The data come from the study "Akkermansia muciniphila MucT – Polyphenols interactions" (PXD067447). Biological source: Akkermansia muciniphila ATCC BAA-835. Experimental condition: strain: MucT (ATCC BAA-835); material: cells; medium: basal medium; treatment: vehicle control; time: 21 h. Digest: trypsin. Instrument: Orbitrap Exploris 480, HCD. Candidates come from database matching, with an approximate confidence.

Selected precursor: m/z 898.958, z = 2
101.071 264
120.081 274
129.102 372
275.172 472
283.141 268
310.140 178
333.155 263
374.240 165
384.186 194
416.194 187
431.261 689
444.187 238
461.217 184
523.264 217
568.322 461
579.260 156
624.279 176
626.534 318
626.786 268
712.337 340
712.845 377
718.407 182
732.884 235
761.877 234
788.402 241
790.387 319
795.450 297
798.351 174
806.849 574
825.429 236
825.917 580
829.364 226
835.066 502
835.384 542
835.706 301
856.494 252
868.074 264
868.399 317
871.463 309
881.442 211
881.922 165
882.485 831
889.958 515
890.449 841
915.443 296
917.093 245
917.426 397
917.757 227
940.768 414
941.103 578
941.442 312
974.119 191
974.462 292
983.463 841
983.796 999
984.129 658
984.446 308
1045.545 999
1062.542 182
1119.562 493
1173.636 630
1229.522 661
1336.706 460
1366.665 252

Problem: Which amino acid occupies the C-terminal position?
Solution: Lysine, symbol K.

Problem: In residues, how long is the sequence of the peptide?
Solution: Residues: 18.

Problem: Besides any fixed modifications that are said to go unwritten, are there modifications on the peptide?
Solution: No, none to report.

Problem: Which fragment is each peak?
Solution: 101.071 -> Imm-Q; 120.081 -> Imm-F; 129.102 -> y1-H2O; 275.172 -> y3; 333.155 -> b3; 374.240 -> y4; 431.261 -> y5; 444.187 -> b5-NH3; 461.217 -> b5; 568.322 -> y6; 624.279 -> b6; 712.337 -> b14++; 712.845 -> b14++ isotope; 732.884 -> y15++; 761.877 -> b15++; 788.402 -> y16-NH3++; 790.387 -> b16++; 795.450 -> y9; 825.429 -> y17++; 825.917 -> b17++; 882.485 -> y10; 889.958 -> parent-H2O++; 890.449 -> parent-NH3++; 915.443 -> b8; 984.446 -> b9-H2O; 1045.545 -> y11; 1173.636 -> y12; 1336.706 -> y13; 1366.665 -> b13

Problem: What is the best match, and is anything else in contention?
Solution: FGQGAYKYSGGLHGVGAK
Confidence in the match: near certain, 99%
Runners-up: n/a

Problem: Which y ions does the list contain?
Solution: y3, y4, y5, y6, y9, y10, y11, y12, y13, y15 and y17.